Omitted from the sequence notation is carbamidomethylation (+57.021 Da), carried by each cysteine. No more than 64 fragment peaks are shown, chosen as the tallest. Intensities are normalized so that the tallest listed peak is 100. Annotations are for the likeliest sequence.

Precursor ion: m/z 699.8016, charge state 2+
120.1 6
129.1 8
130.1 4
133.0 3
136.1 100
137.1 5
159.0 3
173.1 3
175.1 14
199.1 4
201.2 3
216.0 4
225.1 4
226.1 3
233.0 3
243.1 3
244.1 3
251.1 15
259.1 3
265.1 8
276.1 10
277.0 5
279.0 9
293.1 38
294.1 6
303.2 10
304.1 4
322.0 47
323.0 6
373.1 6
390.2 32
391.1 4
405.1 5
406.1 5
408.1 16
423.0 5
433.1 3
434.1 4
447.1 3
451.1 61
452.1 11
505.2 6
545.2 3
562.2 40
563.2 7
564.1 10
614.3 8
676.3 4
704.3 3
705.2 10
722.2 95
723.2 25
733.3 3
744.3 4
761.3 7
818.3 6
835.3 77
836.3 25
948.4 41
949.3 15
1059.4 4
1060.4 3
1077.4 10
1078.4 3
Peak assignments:
175.1  y1
276.1  y2
390.2  y3
505.2  y4
562.2  y5
722.2  y6
835.3  y7
948.4  y8
1077.4  y9
159.0  b1
322.0  b2
451.1  b3
564.1  b4
259.1  y2-NH3
373.1  y3-NH3
545.2  y5-NH3
704.3  y6-H2O
705.2  y6-NH3
818.3  y7-NH3
1059.4  y9-H2O
433.1  b3-H2O
423.0  a3
136.1  immonium Y
391.1  y3 13C
452.1  b3 13C
563.2  y5 13C
723.2  y6 13C
836.3  y7 13C
949.3  y8 13C
1078.4  y9 13C
Candidate peptides: {"(carb)-DYELLCGDNTR": "85%"}
Mods: carbamylation on the N-terminus; Mass error: +0.4 ppm; Share of listed intensity explained: 76%; Observed mass: 1397.589 Da; Order not shown by the fragments: none

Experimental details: Enzymatic digestion was performed using trypsin. The data were collected using HCD fragmentation. Low-resolution MS/MS; allow 0.5 m/z on fragment masses.